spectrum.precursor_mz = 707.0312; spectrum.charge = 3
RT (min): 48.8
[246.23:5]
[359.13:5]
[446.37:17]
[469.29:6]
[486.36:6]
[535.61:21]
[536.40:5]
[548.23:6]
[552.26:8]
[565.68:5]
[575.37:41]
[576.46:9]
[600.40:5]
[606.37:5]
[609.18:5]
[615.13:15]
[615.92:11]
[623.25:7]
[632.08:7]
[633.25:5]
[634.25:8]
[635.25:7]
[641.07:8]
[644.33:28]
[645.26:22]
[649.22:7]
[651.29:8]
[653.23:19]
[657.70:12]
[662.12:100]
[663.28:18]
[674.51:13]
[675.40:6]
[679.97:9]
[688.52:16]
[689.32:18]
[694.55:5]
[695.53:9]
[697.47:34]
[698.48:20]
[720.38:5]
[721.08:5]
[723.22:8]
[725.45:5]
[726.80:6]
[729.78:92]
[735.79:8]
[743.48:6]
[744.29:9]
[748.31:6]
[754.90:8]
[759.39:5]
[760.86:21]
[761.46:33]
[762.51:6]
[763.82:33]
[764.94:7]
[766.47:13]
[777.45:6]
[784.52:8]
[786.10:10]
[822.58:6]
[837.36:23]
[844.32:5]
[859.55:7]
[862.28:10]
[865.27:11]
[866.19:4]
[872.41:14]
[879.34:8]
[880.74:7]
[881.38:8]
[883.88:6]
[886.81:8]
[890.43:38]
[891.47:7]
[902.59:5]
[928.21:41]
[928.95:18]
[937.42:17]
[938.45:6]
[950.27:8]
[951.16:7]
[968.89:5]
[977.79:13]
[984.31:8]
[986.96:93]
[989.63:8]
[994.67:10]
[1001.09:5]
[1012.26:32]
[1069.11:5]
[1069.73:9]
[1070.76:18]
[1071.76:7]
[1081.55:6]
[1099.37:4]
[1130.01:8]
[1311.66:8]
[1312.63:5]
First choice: FAENSIPIEEVESVESIVK
Chance of being right: 99%
PTMs: none
Chemical formula: C94H151N21O34
Calculated mass: 2118.0732 Da
Precursor mass error: -0.7 ppm
Bond coverage: 10 of 18
Protein match: Ferredoxin-dependent glutamate synthase 1 (gltB_2, A0A136WEB2)
Organism: Anaerotignum neopropionicum
Residues the ladder does not order: F1-S5, I8-E10, S16-I17, V18-K19
Matched peaks:
| m/z | ion |
|---|---|
| 246.23 | y2+ |
| 446.37 | y4+ |
| 575.37 | y5+ |
| 674.51 | y6+ |
| 761.46 | y7+ |
| 890.43 | y8+ |
| 989.63 | y9+ |
| 729.78 | y13++ |
| 786.10 | y14++ |
| 662.12 | b6+ |
| 759.39 | b7+ |
| 679.97 | b12++ |
| 723.22 | b13++ |
| 837.36 | b15++ |
| 937.42 | b17++ |
| 743.48 | y7-H2O+ |
| 644.33 | b6-H2O+ |
| 763.82 | b14-H2O++ |
| 986.96 | b18++ or y18++ |
| 576.46 | y5+ 13C |
| 663.28 | b6+ 13C |
| 675.40 | y6+ 13C |
| 762.51 | y7+ 13C |
| 891.47 | y8+ 13C |

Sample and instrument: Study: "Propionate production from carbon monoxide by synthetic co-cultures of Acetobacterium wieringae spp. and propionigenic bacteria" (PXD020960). The study's record names Acetobacterium wieringae and Anaerotignum neopropionicum DSM 3847. The sample: strain: Acetobacterium wieringae strain JM + Anaerotignum neopropionicum DSM 3847; material: cell pellet; treatment: carbon monoxide with 20 mM acetate; medium: basal medium with 1 mM formate, 0.1 g/L yeast extract, 20 mM acetate, CO/N2/CO2 (50:30:20) headspace; time: day 15; extract: SDS lysate, in-gel trypsin digest; fraction: gel slice 1. Cleavage enzyme: trypsin. MS instrument: LTQ Orbitrap | fragmentation: CID. Fragment m/z values are accurate only to about 0.5.